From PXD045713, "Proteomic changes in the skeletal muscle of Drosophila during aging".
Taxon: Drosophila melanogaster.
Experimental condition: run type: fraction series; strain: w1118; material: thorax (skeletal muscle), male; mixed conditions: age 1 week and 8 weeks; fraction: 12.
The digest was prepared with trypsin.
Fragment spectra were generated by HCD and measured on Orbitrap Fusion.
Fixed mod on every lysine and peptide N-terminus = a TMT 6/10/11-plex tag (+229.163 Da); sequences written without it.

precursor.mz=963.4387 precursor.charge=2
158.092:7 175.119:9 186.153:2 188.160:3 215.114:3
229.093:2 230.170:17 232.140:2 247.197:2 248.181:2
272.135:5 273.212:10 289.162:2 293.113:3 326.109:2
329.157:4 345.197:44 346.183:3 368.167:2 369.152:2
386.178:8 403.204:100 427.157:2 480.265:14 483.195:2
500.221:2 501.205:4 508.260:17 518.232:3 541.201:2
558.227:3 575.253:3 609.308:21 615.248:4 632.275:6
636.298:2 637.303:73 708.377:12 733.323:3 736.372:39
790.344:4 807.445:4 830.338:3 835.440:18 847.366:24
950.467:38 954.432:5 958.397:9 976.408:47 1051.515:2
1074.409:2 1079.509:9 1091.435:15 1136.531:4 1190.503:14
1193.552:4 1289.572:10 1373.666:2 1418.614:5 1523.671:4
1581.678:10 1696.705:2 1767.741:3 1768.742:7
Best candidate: DYEVVDEGGTGGDGGGGR - almost certain, 99%
PTMs: only the fixed ones; Formula: C75[13C]4H121N22[15N]O33; Error: +1.4 ppm; Bond coverage: 17 of 17; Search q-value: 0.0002; From protein: Synapse-associated protein of 47 kDa (Sap47, Q960T2); Protein positions: 488-505; Species: Drosophila melanogaster; Observed mass: 1924.863 Da; Order not shown by the fragments: none
Fragment assignments:
158.092:7[y1-NH3] 175.119:9[y1] 186.153:2[unassigned] 188.160:3[unassigned] 215.114:3[y2-NH3]
229.093:2[internal GGGG] 230.170:17[intact tag] 232.140:2[y2] 247.197:2[unassigned] 248.181:2[unassigned]
272.135:5[y3-NH3] 273.212:10[unassigned] 289.162:2[y3] 293.113:3[internal YE] 326.109:2[unassigned]
329.157:4[y4-NH3] 345.197:44[b1] 346.183:3[y4] 368.167:2[unassigned] 369.152:2[unassigned]
386.178:8[y5-NH3] 403.204:100[y5] 427.157:2[unassigned] 480.265:14[a2] 483.195:2[unassigned]
500.221:2[y6-H2O] 501.205:4[y6-NH3] 508.260:17[b2] 518.232:3[y6] 541.201:2[unassigned]
558.227:3[y7-NH3] 575.253:3[y7] 609.308:21[a3] 615.248:4[y8-NH3] 632.275:6[y8]
636.298:2[unassigned] 637.303:73[b3] 708.377:12[a4] 733.323:3[y9] 736.372:39[b4]
790.344:4[y10] 807.445:4[a5] 830.338:3[y11-NH3] 835.440:18[b5] 847.366:24[y11]
950.467:38[b6] 954.432:5[parent-H2O^2] 958.397:9[y12-H2O] 976.408:47[y12] 1051.515:2[a7]
1074.409:2[y13-NH3] 1079.509:9[b7] 1091.435:15[y13] 1136.531:4[b8] 1190.503:14[y14]
1193.552:4[b9] 1289.572:10[y15] 1373.666:2[unassigned] 1418.614:5[y16] 1523.671:4[b13]
1581.678:10[y17] 1696.705:2[unassigned] 1767.741:3[unassigned] 1768.742:7[unassigned]